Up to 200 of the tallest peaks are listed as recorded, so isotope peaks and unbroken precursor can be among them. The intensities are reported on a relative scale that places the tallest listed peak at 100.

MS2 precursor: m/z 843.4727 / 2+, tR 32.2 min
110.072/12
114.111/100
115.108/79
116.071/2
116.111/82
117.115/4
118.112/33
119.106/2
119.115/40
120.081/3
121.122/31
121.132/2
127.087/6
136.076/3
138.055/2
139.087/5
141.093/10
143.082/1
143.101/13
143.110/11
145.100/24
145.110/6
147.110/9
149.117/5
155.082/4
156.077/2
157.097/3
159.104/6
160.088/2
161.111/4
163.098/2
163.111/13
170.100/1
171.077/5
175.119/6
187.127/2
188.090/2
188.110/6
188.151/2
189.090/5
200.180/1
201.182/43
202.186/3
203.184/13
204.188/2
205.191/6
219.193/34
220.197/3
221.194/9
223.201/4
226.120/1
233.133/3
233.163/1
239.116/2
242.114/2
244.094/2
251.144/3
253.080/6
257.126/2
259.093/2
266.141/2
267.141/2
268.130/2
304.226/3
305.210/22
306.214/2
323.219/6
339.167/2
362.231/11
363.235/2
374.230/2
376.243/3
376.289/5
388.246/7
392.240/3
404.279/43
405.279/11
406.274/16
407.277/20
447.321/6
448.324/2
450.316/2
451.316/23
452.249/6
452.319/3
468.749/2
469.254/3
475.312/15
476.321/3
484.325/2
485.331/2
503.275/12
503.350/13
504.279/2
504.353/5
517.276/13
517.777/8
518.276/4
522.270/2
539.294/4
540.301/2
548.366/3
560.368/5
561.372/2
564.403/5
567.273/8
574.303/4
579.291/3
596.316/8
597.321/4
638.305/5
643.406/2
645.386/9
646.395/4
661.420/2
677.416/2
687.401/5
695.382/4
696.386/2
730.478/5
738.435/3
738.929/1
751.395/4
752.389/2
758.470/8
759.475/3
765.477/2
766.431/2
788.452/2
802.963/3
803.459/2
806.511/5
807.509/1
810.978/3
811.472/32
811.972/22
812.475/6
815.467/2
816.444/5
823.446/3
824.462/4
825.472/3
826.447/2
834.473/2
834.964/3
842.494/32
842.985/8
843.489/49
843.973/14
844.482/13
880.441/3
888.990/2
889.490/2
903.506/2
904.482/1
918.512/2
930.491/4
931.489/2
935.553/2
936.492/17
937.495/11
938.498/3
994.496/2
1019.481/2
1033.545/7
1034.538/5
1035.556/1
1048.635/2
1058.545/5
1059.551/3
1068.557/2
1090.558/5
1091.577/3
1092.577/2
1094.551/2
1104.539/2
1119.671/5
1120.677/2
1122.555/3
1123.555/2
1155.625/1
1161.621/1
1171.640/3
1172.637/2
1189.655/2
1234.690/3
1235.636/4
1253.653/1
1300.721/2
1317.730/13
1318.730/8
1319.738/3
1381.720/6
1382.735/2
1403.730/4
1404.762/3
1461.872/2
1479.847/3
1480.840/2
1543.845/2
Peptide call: [iTRAQ8plex]-M[Oxidation]DALENQLK[iTRAQ8plex] (confidence 90%)
Mods: an iTRAQ 8-plex tag on the N-terminus, oxidation on M1 and an iTRAQ 8-plex tag on K9; Chemical formula: C58[13C]14H124N18[15N]2O23S; Theoretical neutral mass: 1684.9279 Da; Precursor error: +1.7 ppm; Bonds covered: 8 of 8; Residues the ladder does not order: none
Peak assignments: [(114.111, "tag reporter"), (115.108, "tag reporter"), (116.111, "tag reporter"), (117.115, "tag reporter"), (118.112, "tag reporter"), (119.106, "tag reporter"), (119.115, "tag reporter"), (121.122, "tag reporter"), (451.316, "y1"), (452.249, "b1"), (452.319, "y1 iso1"), (503.275, "b2-CH4SO"), (504.279, "b2-CH4SO iso1"), (564.403, "y2"), (567.273, "b2"), (638.305, "b3"), (687.401, "b4-CH4SO"), (751.395, "b4"), (806.511, "y4"), (807.509, "y4 iso1"), (811.472, "precursor-CH4SO(2+)"), (811.972, "precursor-CH4SO(2+) iso1"), (812.475, "precursor-CH4SO(2+) iso2"), (816.444, "b5-CH4SO"), (834.473, "precursor-H2O(2+)"), (834.964, "precursor-NH3(2+)"), (880.441, "b5"), (918.512, "y5-NH3"), (930.491, "b6-CH4SO"), (931.489, "b6-CH4SO iso1"), (935.553, "y5"), (994.496, "b6"), (1048.635, "y6"), (1058.545, "b7-CH4SO"), (1059.551, "b7-CH4SO iso1"), (1094.551, "a7"), (1104.539, "b7-H2O"), (1119.671, "y7"), (1120.677, "y7 iso1"), (1122.555, "b7"), (1123.555, "b7 iso1"), (1234.690, "y8"), (1235.636, "b8")]

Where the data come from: Organism(s): Penaeus vannamei. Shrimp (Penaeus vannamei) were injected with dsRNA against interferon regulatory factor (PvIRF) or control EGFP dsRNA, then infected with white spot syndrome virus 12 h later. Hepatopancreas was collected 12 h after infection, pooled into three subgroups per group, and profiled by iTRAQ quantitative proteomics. Hepatopancreas protein extraction, iTRAQ labelling of pooled subgroups (3 per group), LC-MS/MS on a Q Exactive HF. Sample conditions: material: hepatopancreas; treatment: white spot syndrome virus infection; time: 12 h post infection. The digestion used trypsin. The mass spectrometer used for acquisition was Q Exactive HF.